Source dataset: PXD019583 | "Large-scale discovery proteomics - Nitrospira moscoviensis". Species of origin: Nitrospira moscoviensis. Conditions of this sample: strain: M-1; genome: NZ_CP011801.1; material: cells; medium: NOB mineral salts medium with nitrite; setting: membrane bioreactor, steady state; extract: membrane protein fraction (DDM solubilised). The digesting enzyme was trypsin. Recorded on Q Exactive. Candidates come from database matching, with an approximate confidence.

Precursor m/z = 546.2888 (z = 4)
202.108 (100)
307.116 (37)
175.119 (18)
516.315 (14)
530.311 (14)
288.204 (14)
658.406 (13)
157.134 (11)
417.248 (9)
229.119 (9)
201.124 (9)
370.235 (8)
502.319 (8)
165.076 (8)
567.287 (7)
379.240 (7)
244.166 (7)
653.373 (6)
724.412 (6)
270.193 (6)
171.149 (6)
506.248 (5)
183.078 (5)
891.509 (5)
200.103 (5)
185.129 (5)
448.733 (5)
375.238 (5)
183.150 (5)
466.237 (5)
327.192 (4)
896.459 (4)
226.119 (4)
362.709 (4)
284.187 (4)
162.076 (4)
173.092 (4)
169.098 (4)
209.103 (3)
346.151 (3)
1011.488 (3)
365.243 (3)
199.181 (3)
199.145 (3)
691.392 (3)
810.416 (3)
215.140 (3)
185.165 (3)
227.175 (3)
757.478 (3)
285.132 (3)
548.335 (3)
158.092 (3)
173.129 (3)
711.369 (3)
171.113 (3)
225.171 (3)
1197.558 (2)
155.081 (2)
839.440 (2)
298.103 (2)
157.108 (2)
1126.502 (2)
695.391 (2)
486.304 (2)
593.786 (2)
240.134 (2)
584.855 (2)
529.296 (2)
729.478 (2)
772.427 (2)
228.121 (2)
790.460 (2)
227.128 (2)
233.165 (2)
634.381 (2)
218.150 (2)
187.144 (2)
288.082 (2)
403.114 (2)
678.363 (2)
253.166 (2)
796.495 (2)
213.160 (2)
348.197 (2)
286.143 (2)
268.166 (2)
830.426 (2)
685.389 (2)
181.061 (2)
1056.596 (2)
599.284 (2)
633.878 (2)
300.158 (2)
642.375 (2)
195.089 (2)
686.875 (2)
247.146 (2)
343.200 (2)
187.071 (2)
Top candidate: RLPYKVVEADN(deam)GDAHVELR
Chance of being right: 0.99
Mods: deamidation on N11 | Molecular formula: C95H152N28O31 | Calculated monoisotopic mass: 2181.1178 Da | Mass error: +3.8 ppm | Share of listed intensity explained: 33% | Cleavages seen: 15 of 18 | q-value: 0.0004 | From protein: Chaperone protein DnaK (dnaK, A0A0K2GDF1) | Species: Nitrospira moscoviensis | Precursor neutral mass: 2181.126 Da
Assignments: 157.108 is y1-H2O, 158.092 is y1-NH3, 175.119 is y1, 253.166 is b6³⁺, 270.193 is b2, 288.082 is internal-DN(deam)G, 288.204 is y2, 300.158 is internal-VEA, 327.192 is y5²⁺, 362.709 is y6²⁺, 370.235 is b6-H2O²⁺, 379.240 is b6²⁺, 417.248 is y3, 448.733 is y8²⁺, 502.319 is a4, 506.248 is y9²⁺, 516.315 is y4, 530.311 is b4, 599.284 is y11²⁺, 653.373 is y5, 658.406 is b5, 724.412 is y6, 729.478 is a6, 757.478 is b6, 839.440 is y7, 896.459 is y8, 1011.488 is y9, 1126.502 is y10, 1197.558 is y11